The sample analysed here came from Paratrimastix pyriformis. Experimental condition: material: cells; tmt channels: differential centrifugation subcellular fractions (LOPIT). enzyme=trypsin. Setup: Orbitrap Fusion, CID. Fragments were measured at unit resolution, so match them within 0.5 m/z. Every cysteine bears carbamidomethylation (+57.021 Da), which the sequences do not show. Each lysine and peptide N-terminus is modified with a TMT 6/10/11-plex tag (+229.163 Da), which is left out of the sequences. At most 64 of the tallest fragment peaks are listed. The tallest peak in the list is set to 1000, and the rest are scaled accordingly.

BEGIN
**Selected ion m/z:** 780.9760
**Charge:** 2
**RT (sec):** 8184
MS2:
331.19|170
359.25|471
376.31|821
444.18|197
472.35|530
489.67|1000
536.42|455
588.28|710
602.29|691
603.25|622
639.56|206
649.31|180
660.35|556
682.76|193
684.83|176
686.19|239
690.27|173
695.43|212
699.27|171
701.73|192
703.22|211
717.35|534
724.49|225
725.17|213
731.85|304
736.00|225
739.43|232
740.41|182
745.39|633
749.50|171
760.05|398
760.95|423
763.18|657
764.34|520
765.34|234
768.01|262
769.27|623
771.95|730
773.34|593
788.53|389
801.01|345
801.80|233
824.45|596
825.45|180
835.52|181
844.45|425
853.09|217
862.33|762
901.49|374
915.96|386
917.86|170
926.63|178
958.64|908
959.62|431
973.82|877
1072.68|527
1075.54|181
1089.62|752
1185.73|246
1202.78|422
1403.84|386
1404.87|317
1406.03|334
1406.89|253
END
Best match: ELMGLAEVLK - secure, 99%
Chemical formula: C65[13C]8H127N13[15N]2O19S; Monoisotopic mass: 1559.9362 Da; Error: +0.8 ppm; Cleavages seen: 9 of 9; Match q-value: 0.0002; Protein match: Eukaryotic translation initiation factor 4C (PAPYR_1565, A0ABQ8UYP3); Position in protein: 400-409; Protein's organism: Paratrimastix pyriformis
Ion assignments: 331.19 a1 | 359.25 b1 | 376.31 y1 | 444.18 a2 | 472.35 b2 | 588.28 y3 | 660.35 b4 | 717.35 y4 | 771.95 p-H2O²⁺ | 773.34 b5 | 788.53 y5 | 844.45 b6 | 901.49 y6 | 958.64 y7 | 959.62 y7 isotope | 1072.68 b8 | 1089.62 y8 | 1185.73 b9 | 1202.78 y9